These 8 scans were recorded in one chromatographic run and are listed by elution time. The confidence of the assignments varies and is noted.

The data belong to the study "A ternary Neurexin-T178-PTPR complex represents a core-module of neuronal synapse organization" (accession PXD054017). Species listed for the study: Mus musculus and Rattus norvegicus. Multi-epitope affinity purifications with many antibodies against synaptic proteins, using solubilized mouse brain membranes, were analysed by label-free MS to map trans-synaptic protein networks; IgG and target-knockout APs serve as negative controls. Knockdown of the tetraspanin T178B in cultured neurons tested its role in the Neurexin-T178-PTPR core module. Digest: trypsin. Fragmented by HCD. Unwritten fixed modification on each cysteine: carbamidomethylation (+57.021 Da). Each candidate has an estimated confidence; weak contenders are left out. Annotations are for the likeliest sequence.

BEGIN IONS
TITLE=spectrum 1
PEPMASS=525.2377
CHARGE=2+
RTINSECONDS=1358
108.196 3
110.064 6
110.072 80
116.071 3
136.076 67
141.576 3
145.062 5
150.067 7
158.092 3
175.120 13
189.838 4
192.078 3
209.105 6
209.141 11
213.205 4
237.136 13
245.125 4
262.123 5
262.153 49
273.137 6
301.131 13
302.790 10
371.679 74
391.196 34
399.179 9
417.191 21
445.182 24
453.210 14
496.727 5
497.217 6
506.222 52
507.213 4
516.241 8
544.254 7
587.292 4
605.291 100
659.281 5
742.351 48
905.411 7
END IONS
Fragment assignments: 110.072 imm(H) | 136.076 imm(Y) | 145.062 b2 | 158.092 y1-NH3 | 175.120 y1 | 209.141 int HV-CO | 237.136 int HV | 245.125 y2-NH3 | 262.153 y2 | 273.137 int YH-CO | 301.131 int YH | 371.679 y6++ | 391.196 y3 | 417.191 a4 | 445.182 b4 | 453.210 y7++ | 496.727 y8++ | 506.222 y4 | 544.254 b5 | 605.291 y5 | 659.281 b6 | 742.351 y6 | 905.411 y7
Likeliest peptide: GSYHVDESR
Posterior probability: 99%
Monoisotopic mass: 1048.4574 Da | Neutral mass: 1048.461 Da | Termini: one end was not made by the enzyme

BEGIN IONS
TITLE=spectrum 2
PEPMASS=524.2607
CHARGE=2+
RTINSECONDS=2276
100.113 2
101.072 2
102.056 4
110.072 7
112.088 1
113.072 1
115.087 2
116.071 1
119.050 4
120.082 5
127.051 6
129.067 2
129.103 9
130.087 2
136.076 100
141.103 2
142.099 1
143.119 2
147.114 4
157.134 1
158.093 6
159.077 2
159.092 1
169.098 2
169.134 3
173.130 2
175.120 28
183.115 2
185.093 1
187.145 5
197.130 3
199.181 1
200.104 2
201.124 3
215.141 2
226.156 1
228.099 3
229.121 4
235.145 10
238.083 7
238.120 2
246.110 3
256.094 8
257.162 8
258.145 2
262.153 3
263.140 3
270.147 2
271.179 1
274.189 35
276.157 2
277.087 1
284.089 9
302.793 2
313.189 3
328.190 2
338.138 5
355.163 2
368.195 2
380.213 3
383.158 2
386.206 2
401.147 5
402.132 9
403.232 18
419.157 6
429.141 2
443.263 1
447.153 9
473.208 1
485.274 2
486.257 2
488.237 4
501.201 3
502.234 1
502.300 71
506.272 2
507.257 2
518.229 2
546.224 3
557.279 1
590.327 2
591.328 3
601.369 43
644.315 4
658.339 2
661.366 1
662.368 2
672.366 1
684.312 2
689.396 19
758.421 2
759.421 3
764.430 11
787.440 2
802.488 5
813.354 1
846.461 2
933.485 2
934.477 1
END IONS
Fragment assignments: 102.056 imm(E) | 112.088 imm(R-NH3) | 127.051 a2 | 136.076 imm(Y) | 158.093 y1-NH3 | 175.120 y1 | 201.124 int VE-CO | 229.121 int VE | 235.145 int YV-CO | 256.094 a3 | 257.162 y2-NH3 | 263.140 int YV | 274.189 y2 | 284.089 b3 | 328.190 int VVE | 386.206 y3-NH3 | 403.232 y3 | 419.157 a4 | 429.141 b4-H2O | 447.153 b4 | 485.274 y4-NH3 | 502.300 y4 | 518.229 a5 | 546.224 b5 | 601.369 y5 | 764.430 y6
Likeliest peptide: D[-18.0106]GEYVVEVR
Posterior probability: 60%
Close rivals: DGE[-18.0106]YVVEVR (confidence 30%)
The peaks do not settle the modification site.
Neutral mass: 1046.507 Da

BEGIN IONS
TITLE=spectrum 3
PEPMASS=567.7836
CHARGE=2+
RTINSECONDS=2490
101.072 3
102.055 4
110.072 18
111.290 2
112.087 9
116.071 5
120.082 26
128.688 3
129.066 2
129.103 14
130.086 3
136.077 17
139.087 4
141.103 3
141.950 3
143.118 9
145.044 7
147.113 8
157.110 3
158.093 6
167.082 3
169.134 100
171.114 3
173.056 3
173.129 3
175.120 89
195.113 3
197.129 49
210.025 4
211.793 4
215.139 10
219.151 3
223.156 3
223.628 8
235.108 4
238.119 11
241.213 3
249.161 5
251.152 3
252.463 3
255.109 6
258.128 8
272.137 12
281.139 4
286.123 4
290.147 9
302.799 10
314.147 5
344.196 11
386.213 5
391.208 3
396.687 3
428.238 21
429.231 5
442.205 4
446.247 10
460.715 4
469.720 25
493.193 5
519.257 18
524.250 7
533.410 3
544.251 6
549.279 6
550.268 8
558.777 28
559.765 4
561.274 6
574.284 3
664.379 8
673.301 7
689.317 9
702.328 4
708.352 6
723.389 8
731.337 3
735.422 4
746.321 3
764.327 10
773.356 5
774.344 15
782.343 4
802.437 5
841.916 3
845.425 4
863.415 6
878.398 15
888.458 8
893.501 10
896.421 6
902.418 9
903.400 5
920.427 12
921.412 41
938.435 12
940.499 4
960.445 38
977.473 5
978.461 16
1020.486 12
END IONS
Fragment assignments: 102.055 imm(E) | 112.087 imm(R-NH3) | 120.082 imm(F) | 157.110 y1-H2O | 158.093 y1-NH3 | 169.134 a2 | 175.120 y1 | 197.129 b2 | 272.137 y2-H2O | 281.139 y4++ | 290.147 y2 | 344.196 b3 | 428.238 y3-H2O | 446.247 y3 | 460.715 y7-H2O++ | 469.720 y7++ | 493.193 int FTED | 519.257 y8++ | 544.251 y4-NH3 | 558.777 precursor-H2O++ | 561.274 y4 | 574.284 b5 | 673.301 y5-NH3 | 689.317 b6 | 773.356 y6-H2O | 774.344 y6-NH3 | 845.425 b7 | 920.427 y7-H2O | 921.412 y7-NH3 | 938.435 y7 | 960.445 b8 | 1020.486 y8-NH3
Likeliest peptide: PVFTEDRDR
Posterior probability: 99%
Monoisotopic mass: 1133.5465 Da | Neutral mass: 1133.553 Da | Termini: one end was not made by the enzyme

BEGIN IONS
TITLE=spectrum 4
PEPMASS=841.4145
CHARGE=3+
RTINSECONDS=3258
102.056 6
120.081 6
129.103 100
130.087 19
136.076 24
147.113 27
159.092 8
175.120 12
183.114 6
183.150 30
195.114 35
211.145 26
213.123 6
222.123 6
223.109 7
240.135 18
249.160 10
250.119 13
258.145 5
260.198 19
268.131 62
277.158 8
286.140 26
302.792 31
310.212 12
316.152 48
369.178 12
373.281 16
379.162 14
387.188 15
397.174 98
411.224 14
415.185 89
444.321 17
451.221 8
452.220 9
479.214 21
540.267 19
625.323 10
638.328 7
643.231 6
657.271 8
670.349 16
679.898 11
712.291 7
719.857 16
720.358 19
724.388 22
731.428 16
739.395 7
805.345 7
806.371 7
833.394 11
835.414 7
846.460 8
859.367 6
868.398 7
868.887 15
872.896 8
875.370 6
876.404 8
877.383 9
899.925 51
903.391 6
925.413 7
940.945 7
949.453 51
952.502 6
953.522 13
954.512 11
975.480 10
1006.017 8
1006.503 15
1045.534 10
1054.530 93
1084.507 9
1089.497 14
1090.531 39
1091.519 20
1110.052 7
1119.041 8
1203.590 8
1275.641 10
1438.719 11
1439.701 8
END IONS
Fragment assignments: 102.056 imm(E) | 129.103 y1-H2O | 130.087 y1-NH3 | 136.076 imm(Y) | 147.113 y1 | 183.150 int PI-CO | 211.145 int PI | 258.145 a2 | 260.198 y2 | 268.131 b2-H2O | 286.140 b2 | 310.212 int PIV | 373.281 y3 | 387.188 a3 | 397.174 b3-H2O | 415.185 b3 | 444.321 y4 | 625.323 b5 | 638.328 y12++ | 719.857 y13++ | 720.358 y13++ isotope | 724.388 b6 | 731.428 y7 | 835.414 precursor-H2O+++ | 846.460 y8 | 899.925 y17++ | 940.945 y18-NH3++ | 949.453 y18++ | 1006.017 y19++ | 1045.534 y20-H2O++ | 1054.530 y20++ | 1084.507 b10 | 1090.531 y10 | 1110.052 y21-H2O++ | 1119.041 y21++ | 1275.641 y12 | 1438.719 y13
Likeliest peptide: [+27.9949]-EKEPIVGSTDYGKDEDSAEALLK
Posterior probability: 70%
Close rivals: EK[+27.9949]EPIVGSTDYGKDEDSAEALLK (confidence 15%)
The peaks do not settle the modification site.
Neutral mass: 2521.222 Da

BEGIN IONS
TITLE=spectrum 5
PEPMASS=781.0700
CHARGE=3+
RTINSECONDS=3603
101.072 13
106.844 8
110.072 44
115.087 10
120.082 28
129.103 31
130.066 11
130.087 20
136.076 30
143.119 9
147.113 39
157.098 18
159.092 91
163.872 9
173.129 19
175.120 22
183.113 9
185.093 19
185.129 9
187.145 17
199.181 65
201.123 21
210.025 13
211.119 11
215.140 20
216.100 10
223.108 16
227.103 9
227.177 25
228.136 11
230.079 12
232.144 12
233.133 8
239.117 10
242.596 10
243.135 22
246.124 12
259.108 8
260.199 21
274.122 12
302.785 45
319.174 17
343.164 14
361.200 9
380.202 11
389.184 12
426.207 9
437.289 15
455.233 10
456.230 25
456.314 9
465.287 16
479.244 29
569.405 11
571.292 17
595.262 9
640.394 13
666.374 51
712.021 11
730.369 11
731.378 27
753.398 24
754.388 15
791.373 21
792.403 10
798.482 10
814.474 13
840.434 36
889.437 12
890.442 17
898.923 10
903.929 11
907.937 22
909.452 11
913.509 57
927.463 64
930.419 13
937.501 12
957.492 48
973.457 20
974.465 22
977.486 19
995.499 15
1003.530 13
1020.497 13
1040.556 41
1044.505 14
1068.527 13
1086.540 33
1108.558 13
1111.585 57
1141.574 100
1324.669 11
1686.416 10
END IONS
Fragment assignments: 110.072 imm(H) | 159.092 imm(W) | 173.129 a2 | 175.120 y1 | 183.113 b2-H2O | 201.123 b2 | 232.144 y2 | 319.174 y3 | 343.164 int NLD | 426.207 b4-H2O | 455.233 y9-H2O++ | 456.230 y4 | 666.374 y6 | 753.398 y7 | 840.434 y8 | 889.437 y17-H2O++ | 909.452 y9-H2O | 927.463 y9 | 977.486 y19++ | 1040.556 y10 | 1111.585 y11
Likeliest peptide: LSWGTENLDNVALSSSPIHSGR at M+1
Posterior probability: 90%
Monoisotopic mass: 2339.1506 Da | Neutral mass: 2340.188 Da (M+1 peak)

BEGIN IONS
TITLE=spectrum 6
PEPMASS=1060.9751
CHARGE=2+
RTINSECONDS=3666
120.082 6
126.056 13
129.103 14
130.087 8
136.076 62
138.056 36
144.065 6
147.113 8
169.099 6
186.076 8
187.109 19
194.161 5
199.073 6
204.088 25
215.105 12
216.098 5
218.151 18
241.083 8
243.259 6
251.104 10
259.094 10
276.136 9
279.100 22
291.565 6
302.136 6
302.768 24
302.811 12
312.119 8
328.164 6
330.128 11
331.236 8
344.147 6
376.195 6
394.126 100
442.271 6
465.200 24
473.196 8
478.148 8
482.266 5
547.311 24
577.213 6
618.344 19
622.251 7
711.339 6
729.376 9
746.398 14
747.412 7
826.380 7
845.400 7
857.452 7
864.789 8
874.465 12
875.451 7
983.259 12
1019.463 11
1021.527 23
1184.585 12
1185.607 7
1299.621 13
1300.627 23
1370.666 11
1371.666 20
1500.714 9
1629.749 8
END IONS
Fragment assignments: 120.082 imm(F) | 129.103 y1-H2O | 130.087 y1-NH3 | 136.076 imm(Y) | 147.113 y1 | 187.109 int DV-CO | 215.105 int DV | 218.151 y2 | 241.083 int EE-H2O | 251.104 a2 | 259.094 int EE | 276.136 int FQ | 279.100 b2 | 328.164 int QQA | 330.128 int DDV | 331.236 y3 | 344.147 int DVE | 394.126 b3 | 442.271 y4-H2O | 547.311 y5 | 618.344 y6 | 729.376 y7-NH3 | 746.398 y7 | 857.452 y8-NH3 | 874.465 y8 | 1021.527 y9 | 1184.585 y10 | 1299.621 y11 | 1370.666 y12
Likeliest peptide: YDDVEEAN[+0.9840]YFQQASELAK
Posterior probability: 90%
Monoisotopic mass: 2119.9222 Da | Protein match: NADH-ubiquinone oxidoreductase 75 kDa subunit, mitochondrial (Ndufs1, Q66HF1) | Taxon: Rattus norvegicus | Neutral mass: 2119.936 Da

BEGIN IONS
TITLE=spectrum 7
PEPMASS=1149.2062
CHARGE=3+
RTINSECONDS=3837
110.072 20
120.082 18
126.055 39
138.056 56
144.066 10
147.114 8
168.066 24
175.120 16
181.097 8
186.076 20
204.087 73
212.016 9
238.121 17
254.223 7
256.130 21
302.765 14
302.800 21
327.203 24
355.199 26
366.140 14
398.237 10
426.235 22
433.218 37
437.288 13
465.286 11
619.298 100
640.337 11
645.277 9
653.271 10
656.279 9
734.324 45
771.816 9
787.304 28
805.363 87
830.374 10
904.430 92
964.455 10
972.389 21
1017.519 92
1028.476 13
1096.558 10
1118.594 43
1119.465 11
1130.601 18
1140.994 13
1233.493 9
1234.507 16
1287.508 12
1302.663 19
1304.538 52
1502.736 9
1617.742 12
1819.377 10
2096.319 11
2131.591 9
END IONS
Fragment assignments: 110.072 imm(H) | 120.082 imm(F) | 175.120 y1 | 238.121 int PTG-H2O | 256.130 int PTG | 327.203 int GVAV | 355.199 int PTGV | 426.235 int PTGVA | 433.218 y4 | 619.298 y5 | 734.324 y6 | 771.816 b16-NH3++ | 787.304 b8 | 805.363 y7 | 904.430 y8 | 972.389 b10 | 1017.519 y9 | 1119.465 b11 | 1130.601 y10 | 1233.493 b12 | 1287.508 b13-NH3 | 1304.538 b13 | 1502.736 y14
Likeliest peptide: FGSHGEGN[+0.9840]GQFNAPTGVAVDSNGNIIVADWGNSR
Posterior probability: 80%
Neutral mass: 3444.597 Da

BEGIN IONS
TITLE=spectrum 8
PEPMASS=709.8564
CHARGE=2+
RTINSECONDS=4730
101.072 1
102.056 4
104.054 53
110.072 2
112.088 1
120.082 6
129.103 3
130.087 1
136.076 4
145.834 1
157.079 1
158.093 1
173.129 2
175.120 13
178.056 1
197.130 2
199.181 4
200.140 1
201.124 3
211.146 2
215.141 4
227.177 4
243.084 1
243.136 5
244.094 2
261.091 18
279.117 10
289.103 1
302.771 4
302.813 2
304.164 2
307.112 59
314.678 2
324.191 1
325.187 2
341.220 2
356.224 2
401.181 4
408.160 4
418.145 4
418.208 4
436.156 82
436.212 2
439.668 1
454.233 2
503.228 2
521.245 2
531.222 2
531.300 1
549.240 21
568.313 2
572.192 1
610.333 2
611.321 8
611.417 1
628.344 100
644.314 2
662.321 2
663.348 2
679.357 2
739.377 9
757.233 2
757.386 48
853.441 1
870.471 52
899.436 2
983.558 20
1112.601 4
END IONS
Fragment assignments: 102.056 imm(E) | 104.054 imm(M) | 112.088 imm(R-NH3) | 120.082 imm(F) | 158.093 y1-NH3 | 175.120 y1 | 199.181 int LL-CO | 211.146 int PL | 215.141 int EL-CO | 227.177 int LL | 243.136 int EL | 244.094 int NE | 261.091 int ME | 279.117 a2 | 289.103 b2-H2O | 304.164 y2 | 307.112 b2 | 314.678 y5++ | 325.187 int PLN | 401.181 y3-NH3 | 408.160 a3 | 418.145 b3-H2O | 418.208 y3 | 436.156 b3 | 454.233 int EPLN | 521.245 a4 | 549.240 b4 | 610.333 y5-H2O | 611.321 y5-NH3 | 628.344 y5 | 644.314 b5-H2O | 662.321 b5 | 739.377 y6-H2O | 757.386 y6 | 853.441 y7-NH3 | 870.471 y7 | 983.558 y8 | 1112.601 y9
Likeliest peptide: [+27.9949]-FMELLEPLNER
Posterior probability: 85%
Monoisotopic mass: 1417.6912 Da | Protein match: Spectrin beta chain (Sptbn1, A6JQC5) | Taxon: Rattus norvegicus | Neutral mass: 1417.698 Da